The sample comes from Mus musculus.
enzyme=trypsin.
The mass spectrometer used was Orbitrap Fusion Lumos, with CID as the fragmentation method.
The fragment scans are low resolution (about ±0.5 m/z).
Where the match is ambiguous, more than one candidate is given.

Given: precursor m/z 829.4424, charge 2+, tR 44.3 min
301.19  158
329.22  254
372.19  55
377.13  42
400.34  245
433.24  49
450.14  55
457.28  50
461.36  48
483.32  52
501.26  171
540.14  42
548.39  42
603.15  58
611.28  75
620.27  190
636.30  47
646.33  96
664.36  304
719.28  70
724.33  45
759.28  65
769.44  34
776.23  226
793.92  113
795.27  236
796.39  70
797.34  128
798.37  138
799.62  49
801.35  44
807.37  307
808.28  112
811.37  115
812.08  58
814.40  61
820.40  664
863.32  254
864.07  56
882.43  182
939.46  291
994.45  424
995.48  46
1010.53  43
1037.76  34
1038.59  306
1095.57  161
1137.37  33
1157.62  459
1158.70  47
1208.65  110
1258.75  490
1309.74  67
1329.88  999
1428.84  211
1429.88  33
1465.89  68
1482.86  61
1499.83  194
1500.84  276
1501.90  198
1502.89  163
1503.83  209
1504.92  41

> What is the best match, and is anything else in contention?
[+229.1629]-VATYMSGVGLTSSR (confidence 99%)

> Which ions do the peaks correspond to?
* 1329.88 = y13
* 820.40 = p-H2O++
* 1258.75 = y12
* 1157.62 = y11
* 994.45 = y10
* 1038.59 = b8
* 664.36 = b4
* 939.46 = b7
* 863.32 = y9
* 329.22 = b1
* 400.34 = b2
* 795.27 = b5
* 776.23 = y8
* 620.27 = y6
* 882.43 = b6
* 501.26 = b3
* 1095.57 = b9
* 301.19 = a1
* 1208.65 = b10
* 646.33 = b4-H2O
* 719.28 = y7
* 796.39 = b5 iso1
* 1465.89 = b13-H2O
* 1309.74 = b11
* 759.28 = y8-NH3
* 603.15 = y6-NH3
* 450.14 = y4
* 372.19 = a2
* 483.32 = b3-H2O
* 433.24 = y4-NH3
* 636.30 = a4
* 1158.70 = y11 iso1
* 995.48 = y10 iso1
* 1010.53 = a8

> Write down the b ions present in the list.
b1, b2, b3, b4, b5, b6, b7, b8, b9, b10 and b11.